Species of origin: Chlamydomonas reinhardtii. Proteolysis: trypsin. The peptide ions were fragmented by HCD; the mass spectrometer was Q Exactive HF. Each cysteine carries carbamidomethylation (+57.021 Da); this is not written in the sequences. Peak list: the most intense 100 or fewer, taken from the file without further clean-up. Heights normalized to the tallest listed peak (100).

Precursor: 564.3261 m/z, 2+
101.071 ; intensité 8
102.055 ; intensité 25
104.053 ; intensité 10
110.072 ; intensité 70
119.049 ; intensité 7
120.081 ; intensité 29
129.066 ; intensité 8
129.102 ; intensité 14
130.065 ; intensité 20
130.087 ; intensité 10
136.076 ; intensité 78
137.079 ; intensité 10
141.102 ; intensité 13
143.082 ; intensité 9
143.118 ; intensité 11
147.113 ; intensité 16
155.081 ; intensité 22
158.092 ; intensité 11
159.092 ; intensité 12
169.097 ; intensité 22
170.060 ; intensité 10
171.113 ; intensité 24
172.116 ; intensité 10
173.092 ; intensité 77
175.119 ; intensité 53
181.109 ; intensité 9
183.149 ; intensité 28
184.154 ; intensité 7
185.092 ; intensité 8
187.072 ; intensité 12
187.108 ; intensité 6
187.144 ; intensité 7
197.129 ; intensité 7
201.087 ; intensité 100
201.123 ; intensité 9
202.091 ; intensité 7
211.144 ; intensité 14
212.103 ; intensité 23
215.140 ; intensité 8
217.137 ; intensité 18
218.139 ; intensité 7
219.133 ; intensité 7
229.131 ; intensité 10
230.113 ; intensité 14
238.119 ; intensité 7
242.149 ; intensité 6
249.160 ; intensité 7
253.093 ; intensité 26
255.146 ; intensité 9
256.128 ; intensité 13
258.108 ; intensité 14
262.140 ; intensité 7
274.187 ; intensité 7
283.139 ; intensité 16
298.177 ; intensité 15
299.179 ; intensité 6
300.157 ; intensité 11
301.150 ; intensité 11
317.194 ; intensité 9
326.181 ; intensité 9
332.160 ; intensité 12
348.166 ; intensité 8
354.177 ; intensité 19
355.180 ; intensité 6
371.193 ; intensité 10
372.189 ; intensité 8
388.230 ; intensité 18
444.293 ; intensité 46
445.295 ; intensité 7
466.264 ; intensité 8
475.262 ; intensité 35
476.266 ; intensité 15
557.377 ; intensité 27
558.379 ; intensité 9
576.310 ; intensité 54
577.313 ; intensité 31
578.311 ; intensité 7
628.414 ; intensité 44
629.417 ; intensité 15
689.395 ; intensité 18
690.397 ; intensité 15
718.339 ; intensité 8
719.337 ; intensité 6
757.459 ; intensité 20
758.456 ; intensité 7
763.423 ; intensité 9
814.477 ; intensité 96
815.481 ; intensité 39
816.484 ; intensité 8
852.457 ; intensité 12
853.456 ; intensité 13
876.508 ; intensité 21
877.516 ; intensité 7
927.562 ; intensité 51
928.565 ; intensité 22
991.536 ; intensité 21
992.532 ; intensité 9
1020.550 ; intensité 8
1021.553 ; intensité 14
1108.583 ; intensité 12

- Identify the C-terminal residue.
  Arginine, R.

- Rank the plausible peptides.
  AELGEALGLVR (very strong, 99%)

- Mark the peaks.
  102.06  imm(E)
158.09  y1-NH3
173.09  a2
175.12  y1
201.09  b2
202.09  b2 M+1
242.15  int ALG
258.11  int GEA
274.19  y2
300.16  int ELG
371.19  b4
444.29  y4
445.30  y4 M+1
557.38  y5
558.38  y5 M+1
628.41  y6
629.42  y6 M+1
757.46  y7
758.46  y7 M+1
814.48  y8
815.48  y8 M+1
816.48  y8 M+2
927.56  y9
928.57  y9 M+1
Probable co-eluting peptide: AGTAAPISPAYLTSAAAR/3 at m/z 563.64, with b2 129.07, b3 230.11, b4 301.15, y3 317.19, b5 372.19, y4 388.23, y5 475.26, y6 576.31, y7 689.40, y8 852.46, y10 1020.55